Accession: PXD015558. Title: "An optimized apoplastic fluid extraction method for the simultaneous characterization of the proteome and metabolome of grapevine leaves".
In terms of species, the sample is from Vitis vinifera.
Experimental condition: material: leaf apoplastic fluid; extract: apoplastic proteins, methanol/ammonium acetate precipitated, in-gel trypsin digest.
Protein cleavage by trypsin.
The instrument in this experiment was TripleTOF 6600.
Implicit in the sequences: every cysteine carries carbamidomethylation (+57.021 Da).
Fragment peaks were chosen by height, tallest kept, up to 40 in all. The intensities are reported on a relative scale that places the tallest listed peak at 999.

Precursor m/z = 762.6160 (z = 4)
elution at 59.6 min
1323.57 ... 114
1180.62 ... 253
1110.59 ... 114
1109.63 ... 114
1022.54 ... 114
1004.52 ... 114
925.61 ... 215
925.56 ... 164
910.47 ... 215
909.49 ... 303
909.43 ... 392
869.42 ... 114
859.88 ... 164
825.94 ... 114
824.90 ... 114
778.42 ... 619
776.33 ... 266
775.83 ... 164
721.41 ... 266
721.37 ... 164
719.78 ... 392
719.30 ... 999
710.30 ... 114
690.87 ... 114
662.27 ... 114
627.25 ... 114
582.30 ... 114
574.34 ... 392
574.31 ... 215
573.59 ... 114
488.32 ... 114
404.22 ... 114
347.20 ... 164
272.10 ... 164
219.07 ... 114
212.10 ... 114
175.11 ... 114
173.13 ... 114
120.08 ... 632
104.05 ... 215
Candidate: DSEGHGTHTASTAAGGLVSMASLMGFGLGTAR (fairly high, 90%)
PTMs: none; Chemical formula: C126H203N39O45S2; Bonds covered: 11 of 31; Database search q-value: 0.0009; Measured neutral mass: 3046.435 Da; Residues the ladder does not order: D1-A14, V18-M20, A21-S22, G27-L28, T30-R32
Ion assignments:
y3: 347.20
y4: 404.22
y6: 574.34
y7: 721.41
y8: 778.42
y9: 909.43
y10: 1022.54
y12: 1180.62
b14: 1323.57
b14^2: 662.27
b16^2: 719.30
b17^2: 775.83
b25^3: 776.33
y10-H2O: 1004.52
y12-NH3^2: 582.30
y17-NH3^2: 825.94
b16-H2O^2: 710.30
b19-H2O^2: 859.88
immonium M: 104.05
immonium F: 120.08